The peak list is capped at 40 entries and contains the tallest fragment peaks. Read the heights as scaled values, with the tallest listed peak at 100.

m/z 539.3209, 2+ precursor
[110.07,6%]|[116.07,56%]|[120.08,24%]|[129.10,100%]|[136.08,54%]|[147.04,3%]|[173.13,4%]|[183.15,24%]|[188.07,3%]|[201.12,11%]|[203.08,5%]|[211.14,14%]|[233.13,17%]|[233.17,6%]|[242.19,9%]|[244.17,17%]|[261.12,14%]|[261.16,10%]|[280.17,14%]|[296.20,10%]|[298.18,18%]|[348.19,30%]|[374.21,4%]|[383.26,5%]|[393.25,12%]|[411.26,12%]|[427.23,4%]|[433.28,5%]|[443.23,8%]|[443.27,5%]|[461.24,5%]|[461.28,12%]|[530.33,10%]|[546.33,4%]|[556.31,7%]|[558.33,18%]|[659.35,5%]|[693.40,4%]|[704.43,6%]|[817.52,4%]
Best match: YPISIFIKP
Reliability: 99%
Modified residues: none
Molecular formula: C55H84N10O12
Monoisotopic mass: 1076.6270 Da
Explained intensity: 55%
Protein: Disks large homolog 1 (DLG1, Q12959)
Position in protein: 824-832
Protein's organism: Homo sapiens
Annotated peaks: 116.07 is y1 | 120.08 is immonium F | 136.08 is immonium Y | 233.13 is a2 | 244.17 is y2 | 261.12 is b2 | 280.17 is internal PIS-H2O | 298.18 is internal PIS | 348.19 is internal SIF | 374.21 is b3 | 411.26 is internal PISI | 443.23 is b4-H2O | 461.24 is b4 | 461.28 is internal ISIF | 556.31 is b5-H2O | 558.33 is internal PISIF | 704.43 is y6 | 817.52 is y7

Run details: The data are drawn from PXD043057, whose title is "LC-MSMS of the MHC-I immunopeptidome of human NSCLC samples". organism=Homo sapiens. Sample details: material: lung tumor tissue; clinical group: non-small cell lung carcinoma; extract: MHC class I immunoprecipitation (W6/32), eluted peptides. Digestion protocol: none (no protease). Measurements were performed with orbitrap as the instrument.